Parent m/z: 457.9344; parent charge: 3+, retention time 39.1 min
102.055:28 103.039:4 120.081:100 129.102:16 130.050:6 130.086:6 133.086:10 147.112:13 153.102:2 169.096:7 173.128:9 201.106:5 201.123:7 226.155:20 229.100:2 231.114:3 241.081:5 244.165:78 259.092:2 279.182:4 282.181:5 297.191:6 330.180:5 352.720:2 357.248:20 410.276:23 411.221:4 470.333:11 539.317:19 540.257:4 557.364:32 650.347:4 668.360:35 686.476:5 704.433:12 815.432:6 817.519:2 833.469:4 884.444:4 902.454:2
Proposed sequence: KPAIEEFSLLPK
Estimated confidence: firm
Could also be: none close
Chemical formula: C65H106N14O18; Backbone bonds with an ion: 10 of 11; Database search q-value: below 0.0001; From protein: Mitochondrial glutamate carrier 1 (NEZAVI_LOCUS10846, A0A9P0HGA6); Location: 8-19; Organism: Nezara viridula; Precursor neutral mass: 1370.781 Da
Annotated peaks:
102.055 28 imm E
103.039 4 unassigned
120.081 100 imm F
129.102 16 y1-18
130.050 6 unassigned
130.086 6 y1-17
133.086 10 unassigned
147.112 13 y1
153.102 2 unassigned
169.096 7 internal PA
173.128 9 internal SL-28
201.106 5 unassigned
201.123 7 internal SL
226.155 20 b2
229.100 2 unassigned
231.114 3 unassigned
241.081 5 internal EE-18
244.165 78 y2
259.092 2 internal EE
279.182 4 y5^2
282.181 5 internal PAI
297.191 6 b3
330.180 5 unassigned
352.720 2 y6^2
357.248 20 y3
410.276 23 b4
411.221 4 internal PAIE
470.333 11 y4
539.317 19 b5
540.257 4 unassigned
557.364 32 y5
650.347 4 b6-18
668.360 35 b6
686.476 5 unassigned
704.433 12 y6
815.432 6 b7
817.519 2 unassigned
833.469 4 y7
884.444 4 b8-18
902.454 2 b8

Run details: Taxonomy: Nezara viridula. Salivary gland proteomes of two phytophagous stink bugs, the invasive brown marmorated stink bug and the native southern green stink bug, were characterised by LC-MS/MS to compare salivary protein functions relevant to plant-insect interactions. This part of the dataset holds the southern green stink bug sample. The protein sample was treated with trypsin for digestion. The experiment used Q Exactive Plus as its mass spectrometer.